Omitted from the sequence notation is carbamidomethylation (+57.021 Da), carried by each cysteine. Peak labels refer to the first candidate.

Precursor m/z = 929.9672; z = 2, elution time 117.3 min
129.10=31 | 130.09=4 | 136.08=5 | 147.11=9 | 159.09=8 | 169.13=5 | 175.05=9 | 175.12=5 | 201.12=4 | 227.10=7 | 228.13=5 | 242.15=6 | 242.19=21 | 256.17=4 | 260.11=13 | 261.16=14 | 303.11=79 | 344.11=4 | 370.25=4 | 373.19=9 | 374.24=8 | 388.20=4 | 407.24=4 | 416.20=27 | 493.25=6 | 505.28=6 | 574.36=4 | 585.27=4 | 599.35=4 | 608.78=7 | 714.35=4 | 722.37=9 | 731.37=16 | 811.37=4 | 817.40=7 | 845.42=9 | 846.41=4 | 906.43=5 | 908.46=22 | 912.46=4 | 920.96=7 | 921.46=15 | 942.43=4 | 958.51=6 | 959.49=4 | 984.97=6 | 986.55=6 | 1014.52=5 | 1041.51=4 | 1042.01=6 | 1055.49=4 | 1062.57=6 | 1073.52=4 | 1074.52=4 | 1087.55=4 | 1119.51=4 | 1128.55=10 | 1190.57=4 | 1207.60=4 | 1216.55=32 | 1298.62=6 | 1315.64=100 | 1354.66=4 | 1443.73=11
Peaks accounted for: 147.11: y1, 261.16: y2, 374.24: y3, 505.28: y4, 731.37: y6, 845.42: y7, 958.51: y8, 1087.55: y9, 1315.64: y11, 1443.73: y12, 722.37: y12++, 175.05: b1, 303.11: b2, 416.20: b3, 1014.52: b8, 1128.55: b9, 1354.66: b11, 129.10: y1-H2O, 130.09: y1-NH3, 714.35: y6-NH3, 1298.62: y11-NH3, 1207.60: b10-H2O, 388.20: a3, 920.96: prec-H2O++, 921.46: prec-NH3++, 227.10: internal PE, 228.13: internal IN, 242.15: internal QL, 242.19: internal LK, 370.25: internal QLK, 585.27: internal PMEIN
Proposed peptide: (carb)-MQLKPMEINPEMLNK
Posterior probability: 99%
Other contenders: none in contention
Modified residues: carbamylation on the N-terminus; Intensity explained: 68%; Backbone bonds with an ion: 12 of 14; Source protein: Ubiquitin carboxyl-terminal hydrolase isozyme L1 (UCHL1, P09936); Residues: 1-15; Taxon: Homo sapiens; Order taken from the database: P5-M6, P10-E11

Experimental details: Source organism: Homo sapiens. Experimental condition: material: glioblastoma cell line cells. The experiment used HCD for fragmentation.